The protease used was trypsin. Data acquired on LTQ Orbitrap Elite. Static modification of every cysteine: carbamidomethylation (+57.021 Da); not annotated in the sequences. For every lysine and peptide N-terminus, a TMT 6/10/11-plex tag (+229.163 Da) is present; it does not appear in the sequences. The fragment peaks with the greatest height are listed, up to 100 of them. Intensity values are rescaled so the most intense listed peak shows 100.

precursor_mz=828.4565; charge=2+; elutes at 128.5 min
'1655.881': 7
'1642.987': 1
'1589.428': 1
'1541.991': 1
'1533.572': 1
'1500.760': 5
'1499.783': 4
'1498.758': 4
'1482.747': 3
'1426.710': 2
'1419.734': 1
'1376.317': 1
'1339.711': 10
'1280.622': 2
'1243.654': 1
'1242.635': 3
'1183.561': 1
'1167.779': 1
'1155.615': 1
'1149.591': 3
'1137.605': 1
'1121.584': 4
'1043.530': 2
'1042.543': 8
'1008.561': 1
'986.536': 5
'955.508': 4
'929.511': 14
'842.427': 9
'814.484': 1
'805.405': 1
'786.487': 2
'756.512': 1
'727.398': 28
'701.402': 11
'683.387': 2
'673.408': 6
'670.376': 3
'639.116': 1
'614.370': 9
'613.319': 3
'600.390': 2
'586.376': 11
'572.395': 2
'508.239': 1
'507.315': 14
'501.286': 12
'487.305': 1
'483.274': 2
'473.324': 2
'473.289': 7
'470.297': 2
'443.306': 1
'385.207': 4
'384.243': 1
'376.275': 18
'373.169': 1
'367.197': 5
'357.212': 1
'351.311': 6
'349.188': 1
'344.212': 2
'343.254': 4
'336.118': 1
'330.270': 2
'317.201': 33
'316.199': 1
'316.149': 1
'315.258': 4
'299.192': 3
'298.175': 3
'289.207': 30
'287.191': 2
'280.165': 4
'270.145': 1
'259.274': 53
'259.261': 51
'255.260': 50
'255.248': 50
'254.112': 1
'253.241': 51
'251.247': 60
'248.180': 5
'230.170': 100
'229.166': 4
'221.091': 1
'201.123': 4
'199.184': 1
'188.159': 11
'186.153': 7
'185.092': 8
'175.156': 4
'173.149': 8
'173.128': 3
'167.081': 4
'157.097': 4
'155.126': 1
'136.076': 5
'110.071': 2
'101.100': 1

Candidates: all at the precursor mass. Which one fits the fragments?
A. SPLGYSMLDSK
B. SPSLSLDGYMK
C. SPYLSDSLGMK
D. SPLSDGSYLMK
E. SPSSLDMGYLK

Option B, SPSLSLDGYMK.

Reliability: confident
Peak identities: {"y1": 376.275, "y2": 507.315, "y3": 670.376, "y4": 727.398, "y5": 842.427, "y6": 955.508, "y7": 1042.543, "y8": 1155.615, "y10": 1339.711, "b1": 317.201, "b3": 501.286, "b4": 614.370, "b5": 701.402, "b6": 814.484, "b7": 929.511, "b8": 986.536, "b9": 1149.591, "y8-H2O": 1137.605, "y9-NH3(2+)": 613.319, "b3-H2O": 483.274, "b5-H2O": 683.387, "a1": 289.207, "a3": 473.289, "a4": 586.376, "a5": 673.408, "a6": 786.487, "int(PSL-H2O)": 280.165, "int(PSL)": 298.175, "int(SLD)": 316.149, "int(DGY)": 336.118, "int(SLDG)": 373.169, "int(PSLS)": 385.207, "Imm-Y": 136.076, "cleaved tag": 230.170}